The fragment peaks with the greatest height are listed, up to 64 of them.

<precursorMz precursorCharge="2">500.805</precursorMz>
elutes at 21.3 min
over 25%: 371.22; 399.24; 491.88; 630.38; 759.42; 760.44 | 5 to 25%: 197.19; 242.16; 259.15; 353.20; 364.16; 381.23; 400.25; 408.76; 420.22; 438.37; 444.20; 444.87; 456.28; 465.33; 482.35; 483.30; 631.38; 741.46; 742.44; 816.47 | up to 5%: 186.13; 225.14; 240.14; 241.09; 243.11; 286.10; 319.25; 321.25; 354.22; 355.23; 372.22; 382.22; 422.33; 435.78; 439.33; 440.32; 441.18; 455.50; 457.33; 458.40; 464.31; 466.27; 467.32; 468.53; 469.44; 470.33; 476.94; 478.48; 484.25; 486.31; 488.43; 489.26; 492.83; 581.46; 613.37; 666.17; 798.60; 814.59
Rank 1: LKEPITATK, probability 0.99
Theoretical neutral mass: 999.5964 Da | Share of listed intensity explained: 54% | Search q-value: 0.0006 | Order taken from the database: P4-I5, A7-K9
Explained peaks: {"319.25": "y3", "420.22": "y4", "630.38": "y6", "759.42": "y7", "444.20": "y8++", "242.16": "b2", "371.22": "b3", "613.37": "y6-NH3", "741.46": "y7-H2O", "225.14": "b2-NH3", "353.20": "b3-H2O", "440.32": "a4", "491.88": "precursor-H2O++", "372.22": "b3 M+1", "631.38": "y6 M+1", "760.44": "y7 M+1"}

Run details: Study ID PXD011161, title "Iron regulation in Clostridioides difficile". Organism: Clostridioides difficile 050-P50-2011. Experimental condition: material: cells (cytoplasmic proteome); genotype: wild type; treatment: low iron; dose: 0.2 µM iron; time: exponential growth phase; medium: Clostridium difficile minimal medium (CDMM). Cleavage enzyme: trypsin. For these measurements the instrument was LTQ Orbitrap Elite and fragmentation was done by CID. Expect fragment mass errors of up to 0.5 m/z.